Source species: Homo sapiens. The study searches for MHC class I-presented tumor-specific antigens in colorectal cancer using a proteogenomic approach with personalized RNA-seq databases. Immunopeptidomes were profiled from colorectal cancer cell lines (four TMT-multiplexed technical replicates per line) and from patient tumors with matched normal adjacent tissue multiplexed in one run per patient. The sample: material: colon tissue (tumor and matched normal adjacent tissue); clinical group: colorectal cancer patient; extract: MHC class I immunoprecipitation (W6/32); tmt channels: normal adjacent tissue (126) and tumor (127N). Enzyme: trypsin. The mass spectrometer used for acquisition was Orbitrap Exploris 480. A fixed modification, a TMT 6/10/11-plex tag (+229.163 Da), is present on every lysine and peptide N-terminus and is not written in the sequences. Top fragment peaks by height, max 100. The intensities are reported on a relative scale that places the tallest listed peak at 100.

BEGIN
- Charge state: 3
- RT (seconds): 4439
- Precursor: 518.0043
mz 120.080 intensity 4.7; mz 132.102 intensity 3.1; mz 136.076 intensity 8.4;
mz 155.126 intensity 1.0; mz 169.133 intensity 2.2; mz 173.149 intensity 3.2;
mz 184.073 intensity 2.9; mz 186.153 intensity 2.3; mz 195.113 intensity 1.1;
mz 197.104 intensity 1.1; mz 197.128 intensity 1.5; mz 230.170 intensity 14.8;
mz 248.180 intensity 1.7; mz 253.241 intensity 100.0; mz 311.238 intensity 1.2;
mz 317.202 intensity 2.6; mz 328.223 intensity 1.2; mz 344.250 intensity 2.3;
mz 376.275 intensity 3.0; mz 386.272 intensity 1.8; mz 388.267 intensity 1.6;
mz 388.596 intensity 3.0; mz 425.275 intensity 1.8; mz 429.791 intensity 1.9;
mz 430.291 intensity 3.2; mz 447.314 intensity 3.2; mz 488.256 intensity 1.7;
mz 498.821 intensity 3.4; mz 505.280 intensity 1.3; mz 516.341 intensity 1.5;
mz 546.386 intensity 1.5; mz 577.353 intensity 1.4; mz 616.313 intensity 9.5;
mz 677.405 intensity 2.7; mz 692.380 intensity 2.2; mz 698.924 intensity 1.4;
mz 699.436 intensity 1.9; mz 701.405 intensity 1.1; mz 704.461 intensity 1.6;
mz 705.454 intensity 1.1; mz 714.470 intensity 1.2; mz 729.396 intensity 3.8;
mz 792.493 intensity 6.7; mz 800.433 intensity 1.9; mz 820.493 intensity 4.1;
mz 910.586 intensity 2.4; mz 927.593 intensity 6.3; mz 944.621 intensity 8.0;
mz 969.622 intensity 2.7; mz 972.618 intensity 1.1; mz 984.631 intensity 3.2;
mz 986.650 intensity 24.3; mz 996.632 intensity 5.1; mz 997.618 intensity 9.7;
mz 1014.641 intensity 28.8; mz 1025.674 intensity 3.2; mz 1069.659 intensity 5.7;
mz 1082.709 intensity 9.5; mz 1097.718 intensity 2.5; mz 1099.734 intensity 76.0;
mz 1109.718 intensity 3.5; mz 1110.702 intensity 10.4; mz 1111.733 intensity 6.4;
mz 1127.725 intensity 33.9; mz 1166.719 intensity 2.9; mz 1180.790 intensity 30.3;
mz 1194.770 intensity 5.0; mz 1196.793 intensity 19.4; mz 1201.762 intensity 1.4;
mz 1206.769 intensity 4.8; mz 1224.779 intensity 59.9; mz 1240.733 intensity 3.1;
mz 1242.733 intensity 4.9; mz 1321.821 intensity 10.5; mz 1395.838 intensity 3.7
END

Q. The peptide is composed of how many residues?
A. Residue count: 10.

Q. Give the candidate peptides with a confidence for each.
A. RPKSSLPPVL
Estimated probability: 0.99

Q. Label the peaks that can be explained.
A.
m/z 132.102: y(1)
m/z 328.223: y(3)
m/z 425.275: y(4)
m/z 1166.719: y(9)
m/z 386.272: b(1)
m/z 1014.641: b(5)
m/z 1127.725: b(6)
m/z 1224.779: b(7)
m/z 1321.821: b(8)
m/z 910.586: b(4)-17
m/z 996.632: b(5)-18
m/z 997.618: b(5)-17
m/z 498.821: b(5)-18^2
m/z 1109.718: b(6)-18
m/z 1110.702: b(6)-17
m/z 1206.769: b(7)-18
m/z 986.650: a(5)
m/z 1099.734: a(6)
m/z 230.170: cleaved tag

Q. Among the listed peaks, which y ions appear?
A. y1, y3, y4 and y9.

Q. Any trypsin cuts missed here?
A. Missed cleavages: 1; C-terminal to K3.

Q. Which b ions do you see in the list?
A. b1, b5, b6, b7 and b8.

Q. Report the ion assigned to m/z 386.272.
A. Ion b(1) is the peak at m/z 386.272: the first residue (R), charge 1+.